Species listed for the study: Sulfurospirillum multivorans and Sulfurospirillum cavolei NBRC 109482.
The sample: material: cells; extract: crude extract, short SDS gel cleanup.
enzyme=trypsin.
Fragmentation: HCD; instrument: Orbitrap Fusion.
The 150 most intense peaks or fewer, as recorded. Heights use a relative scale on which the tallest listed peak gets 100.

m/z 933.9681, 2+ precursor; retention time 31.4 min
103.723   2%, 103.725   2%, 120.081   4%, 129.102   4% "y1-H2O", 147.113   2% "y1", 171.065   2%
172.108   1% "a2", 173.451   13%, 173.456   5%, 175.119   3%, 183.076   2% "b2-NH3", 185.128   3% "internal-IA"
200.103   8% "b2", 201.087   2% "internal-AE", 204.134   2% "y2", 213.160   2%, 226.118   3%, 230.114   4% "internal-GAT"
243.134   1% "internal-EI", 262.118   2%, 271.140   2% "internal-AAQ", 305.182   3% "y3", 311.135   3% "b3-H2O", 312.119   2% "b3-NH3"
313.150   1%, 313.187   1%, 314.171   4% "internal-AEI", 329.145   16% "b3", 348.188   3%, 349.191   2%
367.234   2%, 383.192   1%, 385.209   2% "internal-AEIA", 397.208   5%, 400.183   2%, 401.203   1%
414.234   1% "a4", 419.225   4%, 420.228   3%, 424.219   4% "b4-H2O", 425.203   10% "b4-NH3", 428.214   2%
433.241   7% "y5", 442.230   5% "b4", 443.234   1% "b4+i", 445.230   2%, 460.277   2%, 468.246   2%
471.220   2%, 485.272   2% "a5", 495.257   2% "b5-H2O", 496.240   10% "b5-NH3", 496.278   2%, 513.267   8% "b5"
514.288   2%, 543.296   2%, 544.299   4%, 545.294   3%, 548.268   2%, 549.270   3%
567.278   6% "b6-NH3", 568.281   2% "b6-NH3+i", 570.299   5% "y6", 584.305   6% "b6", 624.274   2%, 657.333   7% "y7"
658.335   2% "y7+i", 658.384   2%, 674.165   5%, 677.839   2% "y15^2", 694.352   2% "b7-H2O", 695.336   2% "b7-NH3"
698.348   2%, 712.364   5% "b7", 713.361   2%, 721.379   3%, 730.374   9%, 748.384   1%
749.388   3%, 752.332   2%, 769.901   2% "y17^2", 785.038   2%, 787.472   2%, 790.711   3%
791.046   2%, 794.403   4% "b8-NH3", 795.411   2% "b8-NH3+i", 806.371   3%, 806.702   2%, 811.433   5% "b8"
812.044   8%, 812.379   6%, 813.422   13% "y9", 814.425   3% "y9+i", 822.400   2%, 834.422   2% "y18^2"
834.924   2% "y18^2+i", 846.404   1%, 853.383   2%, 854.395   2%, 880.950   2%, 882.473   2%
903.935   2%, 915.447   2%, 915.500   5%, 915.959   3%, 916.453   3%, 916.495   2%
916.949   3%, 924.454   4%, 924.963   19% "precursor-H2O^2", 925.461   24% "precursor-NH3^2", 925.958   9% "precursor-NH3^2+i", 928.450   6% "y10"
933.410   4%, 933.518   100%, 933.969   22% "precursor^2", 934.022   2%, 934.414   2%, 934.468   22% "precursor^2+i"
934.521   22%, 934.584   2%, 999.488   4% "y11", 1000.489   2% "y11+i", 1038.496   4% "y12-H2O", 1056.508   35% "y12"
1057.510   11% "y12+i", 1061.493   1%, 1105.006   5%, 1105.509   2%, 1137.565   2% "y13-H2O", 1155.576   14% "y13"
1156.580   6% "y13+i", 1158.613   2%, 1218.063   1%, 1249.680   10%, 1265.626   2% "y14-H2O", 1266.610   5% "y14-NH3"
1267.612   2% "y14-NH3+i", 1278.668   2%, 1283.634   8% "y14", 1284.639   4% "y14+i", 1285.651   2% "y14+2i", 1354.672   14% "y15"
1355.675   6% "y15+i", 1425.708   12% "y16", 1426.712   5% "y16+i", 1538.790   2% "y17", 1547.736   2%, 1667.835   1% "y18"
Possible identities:
1. QAEIAAQVGADGVSHGATGK (high, 99%)
Formula: C77H127N25O29; Calculated mass: 1865.9232 Da; Matched intensity: 56%; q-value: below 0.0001; Organism: Sulfurospirillum multivorans; Neutral mass: 1865.922 Da; Residues whose order the peaks leave open: Q1-A2, G12-V13, G16-A17